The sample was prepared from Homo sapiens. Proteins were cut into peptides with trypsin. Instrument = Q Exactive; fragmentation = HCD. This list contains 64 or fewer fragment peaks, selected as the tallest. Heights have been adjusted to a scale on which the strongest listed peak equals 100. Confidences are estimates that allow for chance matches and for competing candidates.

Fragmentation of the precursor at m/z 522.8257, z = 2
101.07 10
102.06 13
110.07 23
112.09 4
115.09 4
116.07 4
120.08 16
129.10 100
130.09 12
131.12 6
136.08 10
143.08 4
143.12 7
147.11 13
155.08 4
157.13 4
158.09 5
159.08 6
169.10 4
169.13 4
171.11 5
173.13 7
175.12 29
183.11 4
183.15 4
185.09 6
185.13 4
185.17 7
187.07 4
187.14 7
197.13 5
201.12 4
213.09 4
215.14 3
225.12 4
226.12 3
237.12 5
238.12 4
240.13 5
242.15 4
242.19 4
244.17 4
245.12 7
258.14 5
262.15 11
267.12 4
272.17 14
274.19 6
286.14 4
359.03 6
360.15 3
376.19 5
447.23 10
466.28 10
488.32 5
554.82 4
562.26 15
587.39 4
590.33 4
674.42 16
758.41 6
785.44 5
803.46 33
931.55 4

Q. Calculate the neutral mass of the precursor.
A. The m/z less the proton mass (1.00728), all multiplied by 2, is 1043.637 Da.

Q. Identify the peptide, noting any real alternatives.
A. IKESVIISR 99%

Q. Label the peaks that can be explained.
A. 175.12 y_1+, 262.15 y_2+, 488.32 y_4+, 587.39 y_5+, 674.42 y_6+, 803.46 y_7+, 931.55 y_8+, 466.28 y_8++, 242.19 b_2+, 158.09 y_1-NH3+, 245.12 y_2-NH3+, 785.44 y_7-H2O+, 102.06 imm E, 112.09 imm R-NH3

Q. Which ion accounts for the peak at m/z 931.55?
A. That peak, m/z 931.55, is y_8+: the last 8 residues (KESVIISR), charge 1+.